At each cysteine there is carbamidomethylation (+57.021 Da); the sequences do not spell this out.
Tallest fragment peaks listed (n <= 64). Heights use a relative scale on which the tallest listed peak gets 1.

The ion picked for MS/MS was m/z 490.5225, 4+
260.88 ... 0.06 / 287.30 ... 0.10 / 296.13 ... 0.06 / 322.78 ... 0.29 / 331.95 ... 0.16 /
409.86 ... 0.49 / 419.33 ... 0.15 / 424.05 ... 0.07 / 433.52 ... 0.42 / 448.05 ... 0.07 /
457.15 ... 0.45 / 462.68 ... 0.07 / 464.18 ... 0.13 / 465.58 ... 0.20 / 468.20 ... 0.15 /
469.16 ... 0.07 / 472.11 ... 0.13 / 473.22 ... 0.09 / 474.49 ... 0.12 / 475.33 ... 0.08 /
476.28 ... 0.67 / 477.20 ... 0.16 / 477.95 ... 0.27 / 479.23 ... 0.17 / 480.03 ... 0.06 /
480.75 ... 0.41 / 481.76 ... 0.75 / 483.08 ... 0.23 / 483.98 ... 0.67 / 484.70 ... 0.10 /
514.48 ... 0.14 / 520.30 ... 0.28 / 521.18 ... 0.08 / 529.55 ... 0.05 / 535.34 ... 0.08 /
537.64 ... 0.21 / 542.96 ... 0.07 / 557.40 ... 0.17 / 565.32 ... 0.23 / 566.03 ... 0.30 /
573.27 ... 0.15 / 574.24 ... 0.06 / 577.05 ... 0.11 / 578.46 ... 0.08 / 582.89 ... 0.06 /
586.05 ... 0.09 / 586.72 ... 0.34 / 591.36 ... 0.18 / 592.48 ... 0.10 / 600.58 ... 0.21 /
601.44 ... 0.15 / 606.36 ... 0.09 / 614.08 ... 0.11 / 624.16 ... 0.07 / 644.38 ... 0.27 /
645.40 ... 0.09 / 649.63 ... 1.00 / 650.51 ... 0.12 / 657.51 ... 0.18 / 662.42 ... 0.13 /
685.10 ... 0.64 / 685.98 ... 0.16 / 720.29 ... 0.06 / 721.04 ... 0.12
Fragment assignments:
y5 419.33
y6 +T 520.30
y7 +A 591.36
y7++ 296.13
y8 +A 662.42
b12++ 565.32
b13++ +P 614.08
b13+++ 409.86
b14++ +A 649.63
b14+++ 433.52
b15++ +A 685.10
b15+++ 457.15
y8-H2O 644.38
y6 iso1 521.18
y8-H2O iso1 645.40
Peptide matches:
  AAAPKPAAPKPEPAAATSAGGK	firm, 99%
Modifications: none
Molecular formula: C86H143N25O27
Error: +1.2 ppm
Explained intensity: 35%
Bonds covered: 6 of 21
Protein: RRM domain-containing protein (CHLRE_10g466450v5, A0A2K3DC97)
Location: 651-672

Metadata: Sample from Chlamydomonas reinhardtii. The sample: run type: fraction series; strain: UTEX 2337 (cell wall-less); material: whole cells; extract: nuclear extract (CelLytic PN kit); method: size exclusion fractionation (BioSep-SEC-s4000), Orbitrap Fusion; fraction: 27. The digest was prepared with trypsin. Fragment masses are of low resolution, good to about 0.5 m/z.